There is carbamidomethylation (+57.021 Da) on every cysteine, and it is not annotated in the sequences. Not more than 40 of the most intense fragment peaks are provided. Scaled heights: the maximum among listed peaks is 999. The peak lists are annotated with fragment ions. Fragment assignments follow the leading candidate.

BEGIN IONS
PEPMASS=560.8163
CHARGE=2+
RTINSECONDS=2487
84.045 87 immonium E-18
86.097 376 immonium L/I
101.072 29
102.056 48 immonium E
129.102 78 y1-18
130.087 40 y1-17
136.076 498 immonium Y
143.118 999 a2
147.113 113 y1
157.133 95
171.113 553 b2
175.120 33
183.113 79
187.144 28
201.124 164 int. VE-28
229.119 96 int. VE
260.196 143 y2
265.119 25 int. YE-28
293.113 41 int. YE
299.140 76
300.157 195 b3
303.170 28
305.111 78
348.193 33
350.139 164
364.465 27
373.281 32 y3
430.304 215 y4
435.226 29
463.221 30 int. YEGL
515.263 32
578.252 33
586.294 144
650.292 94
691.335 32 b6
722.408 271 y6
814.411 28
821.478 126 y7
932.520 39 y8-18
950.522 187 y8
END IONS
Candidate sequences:
* AVEVYEGLLK (99%)
Modified residues: none; Molecular formula: C52H85N11O16; Precursor error: +0.4 ppm; Intensity explained: 81%; Bonds covered: 7 of 9; Source protein: Tetratricopeptide repeat protein 1 (SMACR_08103, A0A8S8ZQF8); Location: 629-638; Protein's organism: Sordaria macrospora; Precursor neutral mass: 1119.618 Da

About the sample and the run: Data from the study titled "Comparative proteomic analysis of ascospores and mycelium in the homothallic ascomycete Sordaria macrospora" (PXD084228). Sampled organism(s): Sordaria macrospora. Experimental condition: genotype: wild type; medium: SWG medium. Cleaved with trypsin. Mass spectrometer Q Exactive HF, fragmentation HCD.